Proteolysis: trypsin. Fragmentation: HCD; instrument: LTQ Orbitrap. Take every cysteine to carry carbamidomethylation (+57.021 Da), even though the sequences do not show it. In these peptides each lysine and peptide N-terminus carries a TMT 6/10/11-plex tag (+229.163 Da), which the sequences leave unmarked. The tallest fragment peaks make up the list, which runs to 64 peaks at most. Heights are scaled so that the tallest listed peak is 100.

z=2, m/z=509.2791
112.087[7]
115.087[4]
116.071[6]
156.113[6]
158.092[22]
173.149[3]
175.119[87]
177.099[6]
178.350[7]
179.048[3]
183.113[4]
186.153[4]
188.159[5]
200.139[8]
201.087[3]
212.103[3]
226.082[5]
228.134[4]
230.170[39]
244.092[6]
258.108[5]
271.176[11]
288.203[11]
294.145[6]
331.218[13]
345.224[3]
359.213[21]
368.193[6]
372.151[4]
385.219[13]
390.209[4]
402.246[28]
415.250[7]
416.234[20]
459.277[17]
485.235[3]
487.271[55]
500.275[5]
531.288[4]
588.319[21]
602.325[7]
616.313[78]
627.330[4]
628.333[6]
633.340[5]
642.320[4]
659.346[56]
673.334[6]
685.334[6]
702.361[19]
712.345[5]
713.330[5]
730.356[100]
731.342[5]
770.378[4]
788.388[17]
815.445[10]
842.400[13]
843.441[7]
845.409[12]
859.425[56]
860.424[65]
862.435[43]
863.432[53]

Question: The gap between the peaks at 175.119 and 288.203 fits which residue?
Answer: Between the peaks lies a gap of 113.084, matching leucine or isoleucine (L/I), for which the residue mass is 113.084.

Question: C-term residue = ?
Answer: R, that is, arginine.

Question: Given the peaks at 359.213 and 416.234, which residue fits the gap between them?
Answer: A residue mass of 57.021, that of glycine (G), matches the observed gap of 57.021.

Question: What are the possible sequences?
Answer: {"EGAENLR": 0.99}

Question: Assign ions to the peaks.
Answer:
immonium R-NH3: 112.087
y1-NH3: 158.092
y1: 175.119
NL-CO internal: 200.139
AE internal: 201.087
EN-H2O internal: 226.082
NL internal: 228.134
intact tag: 230.170
EN internal: 244.092
GAE internal: 258.108
y2-NH3: 271.176
y2: 288.203
a1: 331.218
b1: 359.213
GAEN internal: 372.151
y3-NH3: 385.219
y3: 402.246
b2: 416.234
a3: 459.277
b3: 487.271
precursor-H2O^2: 500.275
y4: 531.288
a4: 588.319
y5: 602.325
b4: 616.313
y6-NH3: 642.320
y6: 659.346
a5: 702.361
b5-H2O: 712.345
b5-NH3: 713.330
b5: 730.356
a6: 815.445
b6: 843.441